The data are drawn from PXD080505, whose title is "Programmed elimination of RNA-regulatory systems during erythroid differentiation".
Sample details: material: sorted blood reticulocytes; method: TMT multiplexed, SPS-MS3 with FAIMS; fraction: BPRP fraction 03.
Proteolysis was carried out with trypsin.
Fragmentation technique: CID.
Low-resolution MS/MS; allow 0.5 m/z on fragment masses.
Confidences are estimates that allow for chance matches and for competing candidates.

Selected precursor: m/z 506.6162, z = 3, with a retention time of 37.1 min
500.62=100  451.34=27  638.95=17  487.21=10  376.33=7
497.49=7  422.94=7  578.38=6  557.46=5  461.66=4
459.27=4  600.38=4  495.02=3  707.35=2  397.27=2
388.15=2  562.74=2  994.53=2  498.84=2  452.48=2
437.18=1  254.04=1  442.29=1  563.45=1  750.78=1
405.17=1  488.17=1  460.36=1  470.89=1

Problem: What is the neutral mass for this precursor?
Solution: With 1.00728 as the proton mass, (m/z − 1.00728) × 3 = 1516.827 Da.

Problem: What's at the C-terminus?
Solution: The residue is lysine (K).

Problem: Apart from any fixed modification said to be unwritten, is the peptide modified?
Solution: Yes. Present: a TMT 6/10/11-plex tag on K11.

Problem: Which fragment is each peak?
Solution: y1 = 376.33; b7-H2O(2+) = 397.27; y5(2+) = 422.94; y6(2+) = 451.34; b4-NH3 = 487.21; b4-NH3 isotope = 488.17; b9-H2O(2+) = 497.49; precursor-H2O(3+) = 500.62; y8(2+) = 557.46; y3 = 578.38; b5-NH3 = 600.38; y9(2+) = 638.95; y4 = 707.35

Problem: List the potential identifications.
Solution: QLYVLGHEAMK(+229.16), 99%